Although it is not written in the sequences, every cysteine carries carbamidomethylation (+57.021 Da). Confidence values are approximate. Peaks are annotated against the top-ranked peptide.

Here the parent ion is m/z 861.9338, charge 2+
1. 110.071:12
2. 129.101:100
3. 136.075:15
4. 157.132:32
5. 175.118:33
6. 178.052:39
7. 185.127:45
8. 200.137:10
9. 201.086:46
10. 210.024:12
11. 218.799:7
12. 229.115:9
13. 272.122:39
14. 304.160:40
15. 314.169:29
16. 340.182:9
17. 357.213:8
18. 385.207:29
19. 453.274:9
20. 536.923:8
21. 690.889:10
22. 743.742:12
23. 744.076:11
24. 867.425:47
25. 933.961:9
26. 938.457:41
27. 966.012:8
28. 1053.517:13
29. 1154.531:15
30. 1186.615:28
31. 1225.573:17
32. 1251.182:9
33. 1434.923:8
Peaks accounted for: y1 = 175.118 | y2 = 304.160 | y7 = 867.425 | y8 = 938.457 | y10 = 1154.531 | y11 = 1225.573 | b2 = 185.127 | b3 = 314.169 | b4 = 385.207 | a2 = 157.132 | a4 = 357.213 | internal AE = 201.086 | internal AEA = 272.122 | imm(H) = 110.071
Proposed sequence: LAEALATDAPLTHDER
Assignment confidence: confident, 99%
PTMs: none; Precursor mass error: -3.1 ppm; Bond coverage: 9 of 15; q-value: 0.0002

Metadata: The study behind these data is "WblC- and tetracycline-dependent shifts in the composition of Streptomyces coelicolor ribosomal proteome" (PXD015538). In terms of species, the sample is from Streptomyces coelicolor A3(2). Sample details: strain: A3(2); material: 70S ribosome fraction; genotype: wild type; treatment: untreated. Proteolysis: trypsin. Spectra from Q Exactive, fragmentation method HCD.